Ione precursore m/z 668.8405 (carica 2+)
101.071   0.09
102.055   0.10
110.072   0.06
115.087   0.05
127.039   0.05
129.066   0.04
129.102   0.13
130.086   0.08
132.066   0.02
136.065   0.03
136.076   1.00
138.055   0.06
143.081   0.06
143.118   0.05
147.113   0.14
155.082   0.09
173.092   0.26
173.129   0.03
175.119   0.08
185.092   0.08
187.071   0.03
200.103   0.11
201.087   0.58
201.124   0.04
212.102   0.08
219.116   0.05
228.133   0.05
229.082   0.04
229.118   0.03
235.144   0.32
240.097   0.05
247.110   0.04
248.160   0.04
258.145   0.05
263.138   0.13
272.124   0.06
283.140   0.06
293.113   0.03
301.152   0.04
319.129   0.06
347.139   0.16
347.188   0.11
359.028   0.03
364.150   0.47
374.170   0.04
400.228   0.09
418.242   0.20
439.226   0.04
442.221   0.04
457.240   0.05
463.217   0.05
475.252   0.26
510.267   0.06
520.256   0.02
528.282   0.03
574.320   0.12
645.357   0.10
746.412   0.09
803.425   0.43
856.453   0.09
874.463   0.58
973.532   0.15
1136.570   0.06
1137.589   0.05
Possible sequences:
#1 AEYVAGTAVGAAEK | secure, 99%
Calculated monoisotopic mass: 1335.6670 Da
Error: -0.4 ppm
Explained intensity: 73%
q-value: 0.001
Protein match: Uncharacterized protein (D9Q98_008985, A0A9D4TGZ0)
Residues: 558-571
Observed mass: 1335.666 Da
What each peak is:
mz,ion
101.071,AG-CO internal
102.055,imm. E
115.087,AA-CO internal
129.066,AG internal
129.102,y1-H2O
130.086,y1-NH3
136.076,imm. Y
143.081,AA internal
147.113,y1
173.092,a2
200.103,GAA internal
201.087,b2
228.133,VAG internal
235.144,YV-CO internal
258.145,y2-H2O
263.138,YV internal
272.124,AAE internal
293.113,EY internal
301.152,AGTA internal
364.150,b3
457.240,y5-H2O
463.217,b4
475.252,y5
574.320,y6
645.357,y7
803.425,y9
856.453,y10-H2O
874.463,y10
973.532,y11

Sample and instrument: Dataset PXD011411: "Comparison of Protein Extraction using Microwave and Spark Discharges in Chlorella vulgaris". Species: Chlorella vulgaris. Recorded for this sample: material: whole cells; treatment: spark discharge; extract: pellet; time: directly processed. Proteins were cut into peptides with trypsin. The mass spectrometer used was Q Exactive, with HCD as the fragmentation method.